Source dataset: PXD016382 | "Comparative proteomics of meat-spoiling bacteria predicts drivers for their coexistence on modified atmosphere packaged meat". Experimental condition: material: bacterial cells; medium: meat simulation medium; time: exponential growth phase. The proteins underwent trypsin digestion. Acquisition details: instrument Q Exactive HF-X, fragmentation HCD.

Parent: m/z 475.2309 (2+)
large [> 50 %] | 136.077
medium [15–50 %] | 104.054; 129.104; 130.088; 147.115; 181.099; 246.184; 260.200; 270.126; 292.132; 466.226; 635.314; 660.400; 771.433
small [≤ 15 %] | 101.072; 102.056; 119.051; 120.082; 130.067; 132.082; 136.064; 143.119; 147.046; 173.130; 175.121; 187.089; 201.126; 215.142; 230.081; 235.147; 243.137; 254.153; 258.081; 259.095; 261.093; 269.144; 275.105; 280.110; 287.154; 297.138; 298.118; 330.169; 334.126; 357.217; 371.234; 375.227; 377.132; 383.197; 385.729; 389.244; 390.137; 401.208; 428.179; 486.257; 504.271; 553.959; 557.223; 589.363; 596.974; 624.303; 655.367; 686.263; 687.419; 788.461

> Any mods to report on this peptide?
No, nothing to report.

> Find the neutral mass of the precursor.
Mass (neutral) 948.447 Da, computed as (m/z − 1.00728) × 2.

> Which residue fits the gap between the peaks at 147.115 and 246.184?
The peaks are 99.069 apart, matching valine (V) with residue mass 99.068.

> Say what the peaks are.
101.07: a1 | 102.06: imm E | 104.05: imm M | 129.10: y1-H2O | 130.09: y1-NH3 | 147.12: y1 | 246.18: y2 | 287.15: a2 | 297.14: b2-H2O | 357.22: y3-H2O | 375.23: y3 | 390.14: int MEE | 428.18: b3-H2O | 466.23: parent-H2O^2 | 486.26: y4-H2O | 504.27: y4 | 557.22: b4-H2O | 635.31: y5 | 686.26: b5-H2O

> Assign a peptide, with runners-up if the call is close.
QWMEEVK 99%